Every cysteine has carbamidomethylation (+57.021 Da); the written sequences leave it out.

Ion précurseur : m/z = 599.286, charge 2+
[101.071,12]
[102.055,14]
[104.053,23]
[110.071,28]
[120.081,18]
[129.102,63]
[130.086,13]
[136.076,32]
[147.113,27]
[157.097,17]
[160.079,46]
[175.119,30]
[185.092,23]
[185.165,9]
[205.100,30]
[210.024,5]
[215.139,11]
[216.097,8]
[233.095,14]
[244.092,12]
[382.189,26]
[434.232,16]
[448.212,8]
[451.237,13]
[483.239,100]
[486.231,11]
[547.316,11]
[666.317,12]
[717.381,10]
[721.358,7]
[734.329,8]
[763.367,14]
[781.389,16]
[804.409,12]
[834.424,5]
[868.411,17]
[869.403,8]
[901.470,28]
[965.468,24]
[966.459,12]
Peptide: MTPSSM[Oxidation]LTTGR
Confidence in the match: 0.99
Chemical formula: C47H84N14O18S2 | Intensity explained: 52% | Order not fixed by the main ion series: M1-T2, S5-M6, T8-G10
Peaks accounted for:
ion	m/z
immonium M	104.053
internal PS-CO	157.097
y1	175.119
internal PS	185.092
a2	205.100
internal LT	215.139
b2	233.095
y7-H2O++	382.189
y4	434.232
y9-CH4SO++	451.237
y9++	483.239
y5	547.316
y7-H2O	763.367
y7	781.389
y8	868.411
y9-CH4SO	901.470
y9	965.468

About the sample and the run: The specimen is from Homo sapiens. Conditions of this sample: strain: primary erythroid progenitor (CFU-E) cells; material: whole cell lysate; clinical group: healthy donor; treatment: unstimulated, growth factor deprived; method: label-free LC-MS/MS, Q Exactive. The peptides result from digestion with trypsin. Which fragmentation method? HCD.